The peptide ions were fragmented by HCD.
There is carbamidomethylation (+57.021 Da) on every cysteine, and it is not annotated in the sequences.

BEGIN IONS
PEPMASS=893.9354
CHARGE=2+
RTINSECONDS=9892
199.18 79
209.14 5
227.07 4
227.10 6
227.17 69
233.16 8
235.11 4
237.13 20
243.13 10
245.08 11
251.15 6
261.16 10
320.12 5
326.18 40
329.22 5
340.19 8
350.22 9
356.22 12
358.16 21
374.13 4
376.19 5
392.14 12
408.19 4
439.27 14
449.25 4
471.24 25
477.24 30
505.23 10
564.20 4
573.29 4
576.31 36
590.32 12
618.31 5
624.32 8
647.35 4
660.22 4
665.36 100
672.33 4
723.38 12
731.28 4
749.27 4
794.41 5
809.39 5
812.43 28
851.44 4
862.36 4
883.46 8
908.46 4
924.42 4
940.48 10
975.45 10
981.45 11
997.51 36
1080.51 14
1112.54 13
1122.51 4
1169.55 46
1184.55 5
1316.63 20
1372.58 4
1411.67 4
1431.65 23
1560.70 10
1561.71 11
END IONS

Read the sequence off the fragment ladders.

The precursor at m/z 893.9354, charge 2+, has a neutral mass of 1785.856 Da.

In the y series, reading runs from the C-terminus and begins at water plus a proton (19.018):
y ion 326.18: +307.16 = an open gap
y ion 439.27: +113.09 = L/I
y ion 665.36: +226.09 = tentatively E + P, order unknown
y ion 812.43: +147.07 = F
y ion 883.46: +71.03 = A
y ion 940.48: +57.02 = G
y ion 997.51: +57.03 = G
y ion 1112.54: +115.03 = D
y ion 1169.55: +57.01 = G
y ion 1316.63: +147.08 = F
y ion 1431.65: +115.02 = D
y ion 1560.70: +129.05 = E
Interval from the last y ion to the full peptide (MH+): 226.16 = possibly L/I + L/I

b ions read from the N-terminal end; the starting point is a proton (1.007):
b2 227.17: +226.16 = possibly L/I + L/I
b3 356.22: +129.05 = E
b4 471.24: +115.02 = D
b5 618.31: +147.07 = F
b ion 975.45: +357.14 = an open gap
b ion 1122.51: +147.06 = F

Sequence with mass gaps: (226.16 Da)EDFGDGGAF(226.09 Da)L(307.16 Da). Each L may be isoleucine.

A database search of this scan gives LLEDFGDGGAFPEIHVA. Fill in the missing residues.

Gap 226.16 -> LL (226.168)
Gap 226.09 -> PE (226.095)
Gap 307.16 -> HVA (307.164)
The whole peptide comes to 1785.857 Da, against 1785.856 measured.

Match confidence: high
Identified fragments: y3 +HVA 326.18 | y4 +I 439.27 | y6 +PE 665.36 | y7 +F 812.43 | y8 +A 883.46 | y9 +G 940.48 | y10 +G 997.51 | y11 +D 1112.54 | y12 +G 1169.55 | y13 +F 1316.63 | y14 +D 1431.65 | y15 +E 1560.70 | b2 +LL 227.17 | b3 +E 356.22 | b4 +D 471.24 | b5 +F 618.31 | b10 975.45 | b11 +F 1122.51 | y6-H2O 647.35 | y7-H2O 794.41 | a2 199.18 | a5 590.32 | internal HV-CO 209.14 | internal ED-H2O 227.07 | internal PE 227.10 | internal HV 237.13 | internal LE 243.13 | internal ED 245.08 | internal IH 251.15 | internal DFG 320.12 | internal PEI 340.19 | internal IHV 350.22 | internal LED 358.16 | internal EDF-H2O 374.13 | internal EDF 392.14 | internal PEIH 477.24 | internal LEDF 505.23 | internal PEIHV 576.31 | y15 M+1 1561.71